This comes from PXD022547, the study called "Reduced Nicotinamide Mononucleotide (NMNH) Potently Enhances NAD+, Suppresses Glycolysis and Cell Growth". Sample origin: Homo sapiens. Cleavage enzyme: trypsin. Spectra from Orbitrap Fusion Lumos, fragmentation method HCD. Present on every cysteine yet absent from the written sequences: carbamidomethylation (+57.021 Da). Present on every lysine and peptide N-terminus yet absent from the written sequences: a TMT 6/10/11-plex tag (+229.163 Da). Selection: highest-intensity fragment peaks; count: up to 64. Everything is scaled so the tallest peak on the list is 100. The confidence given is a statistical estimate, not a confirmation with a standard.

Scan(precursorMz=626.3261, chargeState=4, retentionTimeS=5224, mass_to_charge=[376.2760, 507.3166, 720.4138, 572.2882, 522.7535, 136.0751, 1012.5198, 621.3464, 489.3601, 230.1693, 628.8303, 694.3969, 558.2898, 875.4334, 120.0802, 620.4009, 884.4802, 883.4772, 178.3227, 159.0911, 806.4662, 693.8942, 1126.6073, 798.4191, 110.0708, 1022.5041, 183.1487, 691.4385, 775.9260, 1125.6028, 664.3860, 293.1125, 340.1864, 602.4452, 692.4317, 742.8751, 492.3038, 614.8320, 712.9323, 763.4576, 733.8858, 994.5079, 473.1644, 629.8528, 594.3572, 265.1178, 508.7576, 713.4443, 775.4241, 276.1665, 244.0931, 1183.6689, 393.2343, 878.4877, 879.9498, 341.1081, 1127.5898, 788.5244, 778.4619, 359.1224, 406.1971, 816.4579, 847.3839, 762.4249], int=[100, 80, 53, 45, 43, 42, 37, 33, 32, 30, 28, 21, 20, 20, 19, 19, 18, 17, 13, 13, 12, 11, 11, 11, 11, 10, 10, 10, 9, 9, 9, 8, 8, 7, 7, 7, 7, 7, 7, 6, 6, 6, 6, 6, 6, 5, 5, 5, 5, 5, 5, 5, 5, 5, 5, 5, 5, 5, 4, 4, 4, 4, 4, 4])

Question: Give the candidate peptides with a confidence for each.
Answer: YVEVYEINNEDVDALMK - 99%

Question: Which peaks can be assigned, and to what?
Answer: 136.0751 imm. Y | 230.1693 intact tag | 244.0931 int NE | 265.1178 int YE-CO | 293.1125 int YE | 341.1081 int NED-H2O | 359.1224 int NED | 376.2760 y1 | 393.2343 b1 | 406.1971 int YEI | 473.1644 int NNED | 492.3038 b2 | 507.3166 y2 | 620.4009 y3 | 621.3464 b3 | 691.4385 y4 | 720.4138 b4 | 806.4662 y5 | 883.4772 b5 | 884.4802 b5 isotope | 994.5079 b6-H2O | 1012.5198 b6 | 1125.6028 b7 | 1126.6073 b7 isotope

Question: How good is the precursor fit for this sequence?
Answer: The calculated m/z comes out at 626.3264, for an error of -0.5 ppm.

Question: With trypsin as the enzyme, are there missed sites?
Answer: None.